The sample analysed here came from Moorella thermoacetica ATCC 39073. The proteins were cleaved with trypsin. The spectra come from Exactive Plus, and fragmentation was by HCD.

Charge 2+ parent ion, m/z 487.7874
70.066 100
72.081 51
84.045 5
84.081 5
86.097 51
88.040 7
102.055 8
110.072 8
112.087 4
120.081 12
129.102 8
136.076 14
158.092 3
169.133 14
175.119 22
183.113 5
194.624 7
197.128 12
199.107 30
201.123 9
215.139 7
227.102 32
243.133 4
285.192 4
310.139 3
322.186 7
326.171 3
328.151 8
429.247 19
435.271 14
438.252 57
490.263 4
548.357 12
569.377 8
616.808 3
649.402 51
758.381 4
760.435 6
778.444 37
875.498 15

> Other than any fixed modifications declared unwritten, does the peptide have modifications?
No, nothing to report.

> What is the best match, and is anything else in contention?
VPETILFR [99%]

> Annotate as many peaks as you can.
{"70.066": "Imm-P", "438.252": "y7++", "86.097": "Imm-L/I", "649.402": "y5", "72.081": "Imm-V", "778.444": "y6", "227.102": "int. PE", "199.107": "int. PE-CO", "175.119": "y1", "429.247": "y7-H2O++", "875.498": "y7", "435.271": "y3", "169.133": "a2", "120.081": "Imm-F", "197.128": "b2", "548.357": "y4", "102.055": "Imm-E", "328.151": "int. PET", "215.139": "int. TI", "322.186": "y2", "760.435": "y6-H2O", "84.045": "Imm-E-H2O", "112.087": "Imm-R-NH3", "158.092": "y1-NH3", "310.139": "int. PET-H2O", "326.171": "b3"}